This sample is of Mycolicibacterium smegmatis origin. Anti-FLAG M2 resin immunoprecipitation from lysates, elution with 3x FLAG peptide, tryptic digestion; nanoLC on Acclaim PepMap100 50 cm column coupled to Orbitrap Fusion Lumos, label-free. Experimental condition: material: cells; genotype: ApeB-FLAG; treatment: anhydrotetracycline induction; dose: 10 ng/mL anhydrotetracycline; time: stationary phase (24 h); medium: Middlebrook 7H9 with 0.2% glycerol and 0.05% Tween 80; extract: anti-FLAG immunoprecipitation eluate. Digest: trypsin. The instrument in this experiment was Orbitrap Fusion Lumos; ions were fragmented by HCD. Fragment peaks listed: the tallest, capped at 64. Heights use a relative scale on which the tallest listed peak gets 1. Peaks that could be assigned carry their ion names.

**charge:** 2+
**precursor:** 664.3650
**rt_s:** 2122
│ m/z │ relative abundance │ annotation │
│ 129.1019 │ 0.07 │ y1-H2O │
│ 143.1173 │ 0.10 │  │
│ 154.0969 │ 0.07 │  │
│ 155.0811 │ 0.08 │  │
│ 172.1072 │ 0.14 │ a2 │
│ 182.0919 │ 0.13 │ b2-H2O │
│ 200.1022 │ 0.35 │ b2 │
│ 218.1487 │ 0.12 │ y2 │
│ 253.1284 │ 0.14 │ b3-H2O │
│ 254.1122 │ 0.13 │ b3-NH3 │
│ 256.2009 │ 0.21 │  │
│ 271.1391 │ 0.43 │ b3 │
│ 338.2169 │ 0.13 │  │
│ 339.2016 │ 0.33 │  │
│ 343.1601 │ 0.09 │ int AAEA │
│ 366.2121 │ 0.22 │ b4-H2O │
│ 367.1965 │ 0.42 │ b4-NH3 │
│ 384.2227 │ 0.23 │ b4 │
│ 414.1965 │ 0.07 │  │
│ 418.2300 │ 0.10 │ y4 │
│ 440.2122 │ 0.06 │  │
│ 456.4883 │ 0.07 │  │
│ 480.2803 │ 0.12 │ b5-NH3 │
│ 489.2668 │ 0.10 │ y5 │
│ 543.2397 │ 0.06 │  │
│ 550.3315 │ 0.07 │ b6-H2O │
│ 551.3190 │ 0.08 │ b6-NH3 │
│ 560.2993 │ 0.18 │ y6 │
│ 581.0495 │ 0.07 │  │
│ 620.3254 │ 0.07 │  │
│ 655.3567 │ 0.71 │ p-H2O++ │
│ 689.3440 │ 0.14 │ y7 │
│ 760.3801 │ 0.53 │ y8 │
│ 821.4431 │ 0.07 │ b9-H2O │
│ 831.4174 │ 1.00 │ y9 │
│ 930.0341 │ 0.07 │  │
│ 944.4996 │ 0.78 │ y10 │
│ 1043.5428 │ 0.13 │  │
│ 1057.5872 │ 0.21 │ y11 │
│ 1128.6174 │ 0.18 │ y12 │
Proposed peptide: QAAILAAEAAAEAK - 0.99
Modifications: none
Formula: C57H98N16O20
Monoisotopic mass: 1326.7143 Da
Intensity explained: 82%
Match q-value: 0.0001
Order not fixed by the main ion series: Q1-A2, A11-E12, A13-K14